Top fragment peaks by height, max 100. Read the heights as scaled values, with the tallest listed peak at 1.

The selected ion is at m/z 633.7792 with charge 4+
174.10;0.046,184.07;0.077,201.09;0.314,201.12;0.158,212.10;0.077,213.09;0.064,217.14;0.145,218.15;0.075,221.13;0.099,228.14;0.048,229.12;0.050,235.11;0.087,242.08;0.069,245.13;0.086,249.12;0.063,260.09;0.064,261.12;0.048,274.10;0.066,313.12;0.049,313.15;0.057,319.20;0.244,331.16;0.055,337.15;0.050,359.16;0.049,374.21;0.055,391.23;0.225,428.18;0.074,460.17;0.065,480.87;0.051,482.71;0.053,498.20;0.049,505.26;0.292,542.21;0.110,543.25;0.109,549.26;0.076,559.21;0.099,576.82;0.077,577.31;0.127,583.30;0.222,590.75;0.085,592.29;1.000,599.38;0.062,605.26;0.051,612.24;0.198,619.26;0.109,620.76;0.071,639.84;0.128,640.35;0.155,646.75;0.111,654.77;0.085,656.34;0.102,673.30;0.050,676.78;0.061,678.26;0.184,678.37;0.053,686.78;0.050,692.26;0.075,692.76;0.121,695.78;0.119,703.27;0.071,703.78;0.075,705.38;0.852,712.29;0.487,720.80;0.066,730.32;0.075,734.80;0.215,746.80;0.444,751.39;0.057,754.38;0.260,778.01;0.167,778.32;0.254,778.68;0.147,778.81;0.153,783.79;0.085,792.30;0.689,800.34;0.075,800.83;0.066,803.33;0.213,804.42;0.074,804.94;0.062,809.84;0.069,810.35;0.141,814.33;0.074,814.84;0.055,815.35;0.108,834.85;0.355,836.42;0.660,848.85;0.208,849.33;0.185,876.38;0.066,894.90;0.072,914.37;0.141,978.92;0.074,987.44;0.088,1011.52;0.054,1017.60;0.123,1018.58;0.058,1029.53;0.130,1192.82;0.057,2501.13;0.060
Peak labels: b2 = 201.09 | y2-NH3 = 201.12 | y2 = 218.15 | internal-GSD-H2O = 242.08 | internal-GSD = 260.09 | y3 = 319.20 | internal-GSDV = 359.16 | b5 = 460.17 | y5 = 505.26 | y6 = 592.29 | y7 = 705.38 | y15-H2O²⁺ = 800.83 | y15²⁺ = 809.84 | b9 = 815.35 | y8 = 836.42 | y17²⁺ = 894.90 | y19-NH3²⁺ = 978.92 | y19²⁺ = 987.44
Leading candidate: AEGSDVANAVLDGADC[Carbamidomethyl]IMLSGETAK and a calcium ion in place of two protons (+37.947 Da), position not fixed by the fragments
Reliability: 90%
Other candidates: none
Protein match: Pyruvate kinase PKM (Pkm, P52480)

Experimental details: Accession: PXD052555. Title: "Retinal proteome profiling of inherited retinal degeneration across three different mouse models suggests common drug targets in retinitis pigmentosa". The sample material stems from Mus musculus. Recorded for this sample: material: retina; genotype: wild type; health: healthy; time: postnatal day 38; setting: dark rearing to postnatal day 28, then cyclic light rearing for 9 days; sex: female. Cleavage enzyme: trypsin. Measured on Q Exactive (HCD).